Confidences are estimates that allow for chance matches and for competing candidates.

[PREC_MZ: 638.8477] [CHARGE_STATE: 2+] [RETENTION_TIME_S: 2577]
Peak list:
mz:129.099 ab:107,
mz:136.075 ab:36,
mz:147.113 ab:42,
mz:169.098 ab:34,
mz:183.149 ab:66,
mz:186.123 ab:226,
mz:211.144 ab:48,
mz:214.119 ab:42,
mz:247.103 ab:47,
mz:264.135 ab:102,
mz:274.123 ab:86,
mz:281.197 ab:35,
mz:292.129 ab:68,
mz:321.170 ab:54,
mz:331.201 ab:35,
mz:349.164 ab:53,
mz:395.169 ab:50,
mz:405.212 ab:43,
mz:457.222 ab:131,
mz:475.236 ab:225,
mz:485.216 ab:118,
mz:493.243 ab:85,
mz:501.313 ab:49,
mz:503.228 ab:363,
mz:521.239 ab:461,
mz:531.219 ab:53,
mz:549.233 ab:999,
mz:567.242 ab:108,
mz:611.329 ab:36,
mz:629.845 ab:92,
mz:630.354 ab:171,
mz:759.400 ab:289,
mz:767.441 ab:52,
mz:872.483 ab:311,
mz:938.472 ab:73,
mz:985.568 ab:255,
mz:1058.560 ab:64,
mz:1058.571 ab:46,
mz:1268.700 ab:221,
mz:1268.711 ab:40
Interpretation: QYIIEELNVR (prob. 99%)
Error: -1.1 ppm
Stretches of unproven order: Q1-Y2, L7-R10
Fragment matches: 136.075 (imm. Y); 264.135 (a2); 292.129 (b2); 405.212 (b3); 501.313 (y4); 629.845 (p-18^2+); 630.354 (y5); 759.400 (y6); 872.483 (y7); 985.568 (y8)

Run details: Proteins were cut into peptides with trypsin.